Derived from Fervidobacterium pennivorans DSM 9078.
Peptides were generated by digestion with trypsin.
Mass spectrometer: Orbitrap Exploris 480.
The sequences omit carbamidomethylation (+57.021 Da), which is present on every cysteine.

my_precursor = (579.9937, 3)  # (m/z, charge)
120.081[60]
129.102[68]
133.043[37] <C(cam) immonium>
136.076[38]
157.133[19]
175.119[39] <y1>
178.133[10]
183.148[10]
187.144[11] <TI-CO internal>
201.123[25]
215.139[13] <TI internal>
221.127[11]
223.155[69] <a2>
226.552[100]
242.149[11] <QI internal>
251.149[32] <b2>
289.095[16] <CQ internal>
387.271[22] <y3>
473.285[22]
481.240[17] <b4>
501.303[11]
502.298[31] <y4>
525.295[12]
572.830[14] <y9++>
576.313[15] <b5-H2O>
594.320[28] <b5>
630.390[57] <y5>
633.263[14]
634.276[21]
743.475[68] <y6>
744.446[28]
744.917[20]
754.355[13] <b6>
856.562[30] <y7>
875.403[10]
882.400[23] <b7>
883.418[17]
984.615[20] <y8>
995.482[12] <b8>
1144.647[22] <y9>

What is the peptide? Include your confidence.
HIETICQIIKDVIR
Conf.: 0.99

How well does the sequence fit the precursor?
Since the calculated m/z is 579.9942, the error works out to -0.8 ppm.

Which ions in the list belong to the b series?
b2, b4, b5, b6, b7 and b8.